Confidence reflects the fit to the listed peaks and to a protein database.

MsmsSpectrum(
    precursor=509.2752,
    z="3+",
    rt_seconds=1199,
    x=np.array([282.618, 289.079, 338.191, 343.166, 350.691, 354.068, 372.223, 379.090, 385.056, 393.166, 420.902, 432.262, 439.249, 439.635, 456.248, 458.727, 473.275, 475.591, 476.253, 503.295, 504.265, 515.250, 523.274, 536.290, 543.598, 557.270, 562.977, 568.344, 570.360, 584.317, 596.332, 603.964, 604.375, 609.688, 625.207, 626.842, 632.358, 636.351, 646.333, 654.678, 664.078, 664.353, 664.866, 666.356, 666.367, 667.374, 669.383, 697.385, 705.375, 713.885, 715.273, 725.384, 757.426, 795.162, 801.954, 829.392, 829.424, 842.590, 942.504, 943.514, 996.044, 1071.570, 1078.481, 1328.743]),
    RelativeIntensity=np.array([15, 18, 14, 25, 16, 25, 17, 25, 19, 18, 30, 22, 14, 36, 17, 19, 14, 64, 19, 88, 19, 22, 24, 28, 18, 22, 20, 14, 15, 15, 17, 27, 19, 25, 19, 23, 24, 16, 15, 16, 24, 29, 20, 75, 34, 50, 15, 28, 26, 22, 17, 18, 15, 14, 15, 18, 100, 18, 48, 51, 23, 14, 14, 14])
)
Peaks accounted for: y3 (432.262), y4 (503.295), y5 (666.356), y6 (829.424), y7 (942.504), y11++ (664.353), y12+++ (475.591), b4 (343.166), b5 (456.248), b7 (697.385), y10-H2O++ (626.842), y7 isotope (943.514)
What it could be:
#1 TPGSIQLYYAKRE (confidence 99%)
PTMs: none
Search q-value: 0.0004
Source protein: Growth hormone receptor (Ghr, P16882)
Location: 78-90
Organism: Mus musculus

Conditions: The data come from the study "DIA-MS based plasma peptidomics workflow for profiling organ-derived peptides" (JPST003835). Species of origin: Mus musculus. Recorded for this sample: material: liver; extract: endogenous peptide extract. The peptides were analyzed without enzymatic digestion. Instrument: timsTOF HT.